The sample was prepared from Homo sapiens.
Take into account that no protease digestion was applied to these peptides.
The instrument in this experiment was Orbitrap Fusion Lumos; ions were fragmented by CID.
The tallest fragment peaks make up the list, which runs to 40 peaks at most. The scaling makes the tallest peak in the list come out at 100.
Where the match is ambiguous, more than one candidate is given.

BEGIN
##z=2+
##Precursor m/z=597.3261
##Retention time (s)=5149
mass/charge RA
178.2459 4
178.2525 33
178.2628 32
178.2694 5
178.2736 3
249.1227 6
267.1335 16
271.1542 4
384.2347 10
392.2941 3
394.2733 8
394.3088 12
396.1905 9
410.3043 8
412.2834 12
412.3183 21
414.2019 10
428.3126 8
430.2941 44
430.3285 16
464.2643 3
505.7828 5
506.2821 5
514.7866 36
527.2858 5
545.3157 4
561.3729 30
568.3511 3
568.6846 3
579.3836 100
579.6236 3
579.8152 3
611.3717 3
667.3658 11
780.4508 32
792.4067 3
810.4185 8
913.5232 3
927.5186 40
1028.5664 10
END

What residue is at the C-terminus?
Residue: phenylalanine (F).

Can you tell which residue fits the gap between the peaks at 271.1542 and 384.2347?
They sit 113.0805 apart, and that matches leucine or isoleucine (L/I) (residue mass 113.0841).

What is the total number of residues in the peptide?
Peptide length = 9 residues.

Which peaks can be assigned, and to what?
267.1335 = y(2), 414.2019 = y(3), 527.2858 = y(4), 810.4185 = y(6), 271.1542 = b(2), 384.2347 = b(3), 667.3658 = b(5), 780.4508 = b(6), 927.5186 = b(7), 464.2643 = b(7)++, 1028.5664 = b(8), 514.7866 = b(8)++, 249.1227 = y(2)-H2O, 396.1905 = y(3)-H2O, 792.4067 = y(6)-H2O, 505.7828 = b(8)-H2O++, 506.2821 = b(8)-H2O++ M+1

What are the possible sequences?
RNLPWLFTF
Probability: 99%
Not ruled out: none in contention

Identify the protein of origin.
Band 4.1-like protein 2 (EPB41L2, O43491), residues 284 to 292.

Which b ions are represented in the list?
b2, b3, b5, b6, b7 and b8.

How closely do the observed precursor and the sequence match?
The theoretical m/z is 597.3269, which gives an error of -1.4 ppm.

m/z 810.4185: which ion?
m/z 810.4185 corresponds to y(6), i.e. the last 6 residues (PWLFTF), charge 1+.